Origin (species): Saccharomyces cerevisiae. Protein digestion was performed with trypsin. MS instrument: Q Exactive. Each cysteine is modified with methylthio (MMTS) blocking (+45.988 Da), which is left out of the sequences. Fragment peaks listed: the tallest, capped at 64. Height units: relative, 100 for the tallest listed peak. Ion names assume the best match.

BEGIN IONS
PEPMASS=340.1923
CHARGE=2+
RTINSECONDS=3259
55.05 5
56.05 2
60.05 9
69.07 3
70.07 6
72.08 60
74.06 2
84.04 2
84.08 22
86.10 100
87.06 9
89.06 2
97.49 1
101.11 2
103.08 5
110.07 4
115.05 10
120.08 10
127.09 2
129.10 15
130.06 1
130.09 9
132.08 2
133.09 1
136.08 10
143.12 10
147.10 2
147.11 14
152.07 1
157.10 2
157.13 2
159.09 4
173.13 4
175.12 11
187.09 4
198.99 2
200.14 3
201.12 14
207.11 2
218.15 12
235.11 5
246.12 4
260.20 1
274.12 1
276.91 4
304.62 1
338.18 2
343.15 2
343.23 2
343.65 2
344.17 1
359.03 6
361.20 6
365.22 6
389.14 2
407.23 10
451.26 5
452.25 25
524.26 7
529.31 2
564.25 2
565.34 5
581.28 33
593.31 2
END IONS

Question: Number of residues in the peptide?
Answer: 7 amino acid residues.

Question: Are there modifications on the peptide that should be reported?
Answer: No, none.

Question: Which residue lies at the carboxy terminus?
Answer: Lysine, K.

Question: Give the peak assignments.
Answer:
| m/z | ion |
|---|---|
| 86.10 | imm(L/I) |
| 452.25 | y4 |
| 84.08 | imm(K-NH3) |
| 129.10 | y1-H2O |
| 201.12 | y2-NH3 |
| 147.11 | y1 |
| 218.15 | y2 |
| 115.05 | b2 |
| 120.08 | imm(F) |
| 87.06 | a2 |
| 130.09 | y1-NH3 |
| 60.05 | imm(S) |
| 365.22 | y3 |
| 565.34 | y5 |
| 235.11 | internal SF |
| 200.14 | a3 |
| 101.11 | imm(K) |
| 207.11 | internal SF-CO |

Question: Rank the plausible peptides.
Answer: GGLSFAK
Probability: 0.98

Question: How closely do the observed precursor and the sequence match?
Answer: Since the calculated m/z is 340.1923, the error works out to 0.0 ppm.